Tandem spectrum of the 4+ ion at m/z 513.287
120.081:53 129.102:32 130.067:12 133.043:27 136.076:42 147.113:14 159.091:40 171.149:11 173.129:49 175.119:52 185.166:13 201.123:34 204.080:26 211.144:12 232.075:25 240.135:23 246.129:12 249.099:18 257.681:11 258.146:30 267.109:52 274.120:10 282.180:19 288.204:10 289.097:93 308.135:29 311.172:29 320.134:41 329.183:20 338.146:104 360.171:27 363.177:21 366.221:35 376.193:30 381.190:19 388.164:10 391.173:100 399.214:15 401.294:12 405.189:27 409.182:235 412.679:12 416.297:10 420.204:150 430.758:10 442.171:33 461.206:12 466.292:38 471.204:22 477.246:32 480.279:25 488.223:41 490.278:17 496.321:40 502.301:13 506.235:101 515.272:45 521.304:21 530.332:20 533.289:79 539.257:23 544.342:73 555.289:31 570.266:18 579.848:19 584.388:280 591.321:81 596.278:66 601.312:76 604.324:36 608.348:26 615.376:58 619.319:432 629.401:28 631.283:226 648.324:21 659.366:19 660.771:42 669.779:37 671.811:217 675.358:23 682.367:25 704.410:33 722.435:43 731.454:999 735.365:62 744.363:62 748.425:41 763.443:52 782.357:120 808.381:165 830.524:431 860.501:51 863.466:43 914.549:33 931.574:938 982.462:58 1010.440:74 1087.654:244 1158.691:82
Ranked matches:
* EHAAPLLC(+57.02)AGVTVFAPLKR: 0.99
Mods: carbamidomethylation on C8; Elemental formula: C93H152N26O24S; Calculated monoisotopic mass: 2049.1194 Da; Share of listed intensity explained: 66%; Bonds covered: 13 of 18; Order not shown by the fragments: E1-H2, L7-C8, G10-V11, A15-P16, L17-K18
Peak assignments: 175.119 is y1, 416.297 is y3, 584.388 is y5, 731.454 is y6, 830.524 is y7, 931.574 is y8, 466.292 is y8^2+, 1087.654 is y10, 544.342 is y10^2+, 1158.691 is y11, 579.848 is y11^2+, 267.109 is b2, 338.146 is b3, 409.182 is b4, 506.235 is b5, 619.319 is b6, 496.321 is y4-NH3, 914.549 is y8-NH3, 249.099 is b2-H2O, 320.134 is b3-H2O, 391.173 is b4-H2O, 488.223 is b5-H2O, 601.312 is b6-H2O, 381.190 is a4, 591.321 is a6, 173.129 is internal VT-CO, 201.123 is internal VT, 204.080 is internal C(+57.02)A-CO, 211.144 is internal PL, 232.075 is internal C(+57.02)A, 240.135 is internal AAP, 246.129 is internal LC(+57.02)-CO, 258.146 is internal GVT, 274.120 is internal LC(+57.02), 282.180 is internal APL, 289.097 is internal C(+57.02)AG, 329.183 is internal AGVT, 388.164 is internal C(+57.02)AGV, 120.081 is Imm-F, 133.043 is Imm-C(cam)

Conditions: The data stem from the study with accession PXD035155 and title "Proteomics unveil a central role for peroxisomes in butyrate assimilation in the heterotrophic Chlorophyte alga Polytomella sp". Sample organism: Polytomella sp. SAG 198.80. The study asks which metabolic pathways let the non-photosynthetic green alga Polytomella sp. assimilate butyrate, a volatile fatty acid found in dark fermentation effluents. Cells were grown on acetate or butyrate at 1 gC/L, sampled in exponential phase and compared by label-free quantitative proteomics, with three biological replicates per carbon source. Conditions of this sample: strain: SAG 198.80; material: cells; medium: HBP medium with butyrate (1 gC/L); time: exponential growth phase. The protease used was trypsin. Acquired on Q Exactive HF.